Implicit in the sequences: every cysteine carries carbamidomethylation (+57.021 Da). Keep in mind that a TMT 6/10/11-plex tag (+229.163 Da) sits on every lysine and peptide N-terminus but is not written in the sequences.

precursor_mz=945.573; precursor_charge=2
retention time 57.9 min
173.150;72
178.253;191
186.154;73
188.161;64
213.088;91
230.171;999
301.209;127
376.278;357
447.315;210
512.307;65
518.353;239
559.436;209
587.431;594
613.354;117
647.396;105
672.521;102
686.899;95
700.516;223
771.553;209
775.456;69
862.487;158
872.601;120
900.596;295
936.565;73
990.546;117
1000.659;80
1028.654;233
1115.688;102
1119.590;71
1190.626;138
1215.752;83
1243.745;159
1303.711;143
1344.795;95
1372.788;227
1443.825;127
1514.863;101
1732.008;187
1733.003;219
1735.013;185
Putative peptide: KLAEQSQEAAK (99%)
Chemical formula: C74[13C]12H147N18[15N]3O25
Calculated mass: 1889.1191 Da
Explained intensity: 80%
Cleavages seen: 10 of 10
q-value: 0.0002
Order not fixed by the main ion series: none
What each peak is: y_1 = 376.278; y_2 = 447.315; y_3 = 518.353; y_4 = 647.396; y_5 = 775.456; y_6 = 862.487; y_7 = 990.546; y_8 = 1119.590; y_9 = 1190.626; y_10 = 1303.711; b_1 = 587.431; b_2 = 700.516; b_3 = 771.553; b_4 = 900.596; b_5 = 1028.654; b_6 = 1115.688; b_7 = 1243.745; b_8 = 1372.788; b_8++ = 686.899; b_9 = 1443.825; b_10 = 1514.863; a_1 = 559.436; a_2 = 672.521; a_4 = 872.601; a_5 = 1000.659; a_7 = 1215.752; a_8 = 1344.795; prec-H2O++ = 936.565; tag ion = 230.171

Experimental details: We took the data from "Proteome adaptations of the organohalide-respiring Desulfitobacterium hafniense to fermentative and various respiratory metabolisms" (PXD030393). The sample originates from Desulfitobacterium hafniense DCB-2. The protease used was trypsin. How were the spectra acquired? On Orbitrap Fusion Lumos, using HCD.